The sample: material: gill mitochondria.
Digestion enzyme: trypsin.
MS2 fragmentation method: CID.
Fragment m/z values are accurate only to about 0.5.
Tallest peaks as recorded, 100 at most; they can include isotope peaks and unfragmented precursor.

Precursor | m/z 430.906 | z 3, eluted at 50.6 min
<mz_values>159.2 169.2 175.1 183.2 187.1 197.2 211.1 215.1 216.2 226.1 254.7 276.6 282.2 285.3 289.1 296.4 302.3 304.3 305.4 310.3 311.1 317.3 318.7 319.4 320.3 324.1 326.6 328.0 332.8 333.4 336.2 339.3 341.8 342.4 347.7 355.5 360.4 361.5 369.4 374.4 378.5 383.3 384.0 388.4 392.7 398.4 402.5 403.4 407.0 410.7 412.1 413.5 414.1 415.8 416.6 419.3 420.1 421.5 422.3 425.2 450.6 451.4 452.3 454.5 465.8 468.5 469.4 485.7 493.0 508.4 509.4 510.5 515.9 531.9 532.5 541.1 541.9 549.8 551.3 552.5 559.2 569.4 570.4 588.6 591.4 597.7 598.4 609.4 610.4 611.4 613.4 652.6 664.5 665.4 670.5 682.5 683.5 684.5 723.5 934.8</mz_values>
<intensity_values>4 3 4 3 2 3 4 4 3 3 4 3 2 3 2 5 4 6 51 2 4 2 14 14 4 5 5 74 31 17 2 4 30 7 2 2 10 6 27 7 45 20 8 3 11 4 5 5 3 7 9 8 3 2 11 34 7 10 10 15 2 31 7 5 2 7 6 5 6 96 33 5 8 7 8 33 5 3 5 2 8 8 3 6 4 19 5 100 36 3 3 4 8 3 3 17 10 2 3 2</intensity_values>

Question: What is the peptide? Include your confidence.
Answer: PLKETITGFER (very strong, 99%)

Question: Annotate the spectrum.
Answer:
mz,ion
304.3,y2+
305.4,y5++
332.8,b6-H2O++
339.3,b3+
341.8,b6++
383.3,b7-H2O++
392.7,b7++
412.1,b8-H2O++ or y7++
425.2,prec-H2O+++
451.4,y3+
452.3,y3+ isotope
508.4,y4+
509.4,y4+ isotope
541.1,y9++
559.2,b10++
569.4,b5+
570.4,b5+ isotope
597.7,y10++
609.4,y5+
610.4,y5+ isotope
682.5,b6+

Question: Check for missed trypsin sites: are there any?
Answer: 1, located after K3.

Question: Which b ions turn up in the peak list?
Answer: b3, b5, b6, b7 and b10.

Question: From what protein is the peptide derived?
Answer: ATP synthase subunit beta (A0A8W8M9U1), residues 481 to 491; number of other genes with the same peptide: 3.